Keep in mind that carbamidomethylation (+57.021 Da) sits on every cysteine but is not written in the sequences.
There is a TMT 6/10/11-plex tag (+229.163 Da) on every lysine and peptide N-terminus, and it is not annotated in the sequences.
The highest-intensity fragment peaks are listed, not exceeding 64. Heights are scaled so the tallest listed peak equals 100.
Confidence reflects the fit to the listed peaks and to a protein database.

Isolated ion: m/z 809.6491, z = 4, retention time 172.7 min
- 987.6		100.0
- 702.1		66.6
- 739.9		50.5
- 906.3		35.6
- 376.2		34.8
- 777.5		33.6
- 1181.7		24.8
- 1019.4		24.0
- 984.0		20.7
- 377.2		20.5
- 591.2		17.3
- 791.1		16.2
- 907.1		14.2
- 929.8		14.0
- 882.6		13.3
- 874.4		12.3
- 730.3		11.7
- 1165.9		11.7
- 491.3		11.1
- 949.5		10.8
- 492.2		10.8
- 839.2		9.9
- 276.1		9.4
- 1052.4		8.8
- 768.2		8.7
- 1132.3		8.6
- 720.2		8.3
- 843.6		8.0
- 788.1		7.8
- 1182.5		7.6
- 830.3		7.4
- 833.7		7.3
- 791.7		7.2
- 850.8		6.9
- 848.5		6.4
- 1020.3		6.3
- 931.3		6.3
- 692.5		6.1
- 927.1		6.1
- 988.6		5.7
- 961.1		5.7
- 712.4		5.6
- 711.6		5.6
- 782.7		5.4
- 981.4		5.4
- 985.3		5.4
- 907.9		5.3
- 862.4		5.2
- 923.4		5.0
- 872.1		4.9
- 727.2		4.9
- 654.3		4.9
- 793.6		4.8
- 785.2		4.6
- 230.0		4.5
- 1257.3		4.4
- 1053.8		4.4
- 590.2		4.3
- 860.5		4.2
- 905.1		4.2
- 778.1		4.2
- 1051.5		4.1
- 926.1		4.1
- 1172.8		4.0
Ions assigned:
y2 +TR 276.1
y5 +AED 591.2
y6 +E 720.2
y7 +W 906.3
y8 +I 1019.4
y19 2+ 1181.7
b5 874.4
b14 2+ 984.0
b15 2+ +H 1052.4
b15 3+ 702.1
b16 3+ +L 739.9
b17 2+ +I 1165.9
b17 3+ 777.5
b19 3+ +WE 882.6
b22 3+ +AED 987.6
y14-H2O 2+ 862.4
a2 491.3
y15 2+ or y23 3+ 949.5
y7 13C 907.1
y8 13C 1020.3
Hits:
- CEQVQPGYFRPFLDHLIWEAEDTR, probability 0.90
Modified residues: only the fixed ones | Molecular formula: C144[13C]4H216N37[15N]O42S | Intensity explained: 60% | Cleavages seen: 8 of 23 | Protein: Laminin subunit beta-2 (LAMB2, P55268) | Protein positions: 552-575 | Species: Homo sapiens | Precursor neutral mass: 3234.567 Da | Residues whose order the peaks leave open: C1-Q5, P6-D14, A20-D22, T23-R24

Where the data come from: organism=Homo sapiens. The digest was prepared with trypsin. MS instrument: Orbitrap Fusion | fragmentation: CID. Fragment masses are of low resolution, good to about 0.5 m/z.